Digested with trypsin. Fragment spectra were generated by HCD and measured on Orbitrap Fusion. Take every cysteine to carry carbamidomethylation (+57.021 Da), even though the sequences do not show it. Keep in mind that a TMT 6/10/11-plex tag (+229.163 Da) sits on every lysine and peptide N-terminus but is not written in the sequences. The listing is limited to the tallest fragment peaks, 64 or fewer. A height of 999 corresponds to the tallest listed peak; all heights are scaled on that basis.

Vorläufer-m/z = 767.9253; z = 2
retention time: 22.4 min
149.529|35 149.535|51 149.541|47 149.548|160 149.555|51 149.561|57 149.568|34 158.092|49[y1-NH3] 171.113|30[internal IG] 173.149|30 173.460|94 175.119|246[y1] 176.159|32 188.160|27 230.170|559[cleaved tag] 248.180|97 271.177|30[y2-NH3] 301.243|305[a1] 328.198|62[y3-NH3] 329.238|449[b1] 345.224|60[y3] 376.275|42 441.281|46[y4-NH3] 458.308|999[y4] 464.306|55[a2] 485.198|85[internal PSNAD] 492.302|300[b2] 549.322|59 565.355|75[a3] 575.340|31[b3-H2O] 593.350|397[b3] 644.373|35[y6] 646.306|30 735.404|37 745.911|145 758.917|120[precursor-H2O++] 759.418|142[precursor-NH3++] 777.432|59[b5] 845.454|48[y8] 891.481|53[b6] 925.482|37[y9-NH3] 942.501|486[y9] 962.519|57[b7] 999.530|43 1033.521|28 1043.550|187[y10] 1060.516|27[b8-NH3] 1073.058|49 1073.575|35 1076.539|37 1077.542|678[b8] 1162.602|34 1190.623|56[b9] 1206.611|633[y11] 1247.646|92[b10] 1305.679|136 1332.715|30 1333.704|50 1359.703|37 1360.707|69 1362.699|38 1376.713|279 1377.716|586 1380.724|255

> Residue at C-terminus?
Arginine (R)

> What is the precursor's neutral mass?
Result 1533.836 Da; calc: (m/z − 1.00728) × 2.

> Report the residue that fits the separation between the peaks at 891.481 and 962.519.
Spacing 71.038 -> alanine (A), residue mass 71.037.

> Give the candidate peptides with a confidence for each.
VYTPSNADIGLR
Conf.: secure
Lower-ranked matches: nothing close

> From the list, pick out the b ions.
b1, b2, b3, b5, b6, b7, b8, b9 and b10.

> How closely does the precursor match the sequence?
The deviation from the calculated m/z of 767.9250 is +0.4 ppm.

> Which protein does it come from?
2',5'-phosphodiesterase 12 (PDE12, Q6L8Q7), residues 234 to 245.

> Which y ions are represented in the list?
y1, y3, y4, y6, y8, y9, y10 and y11.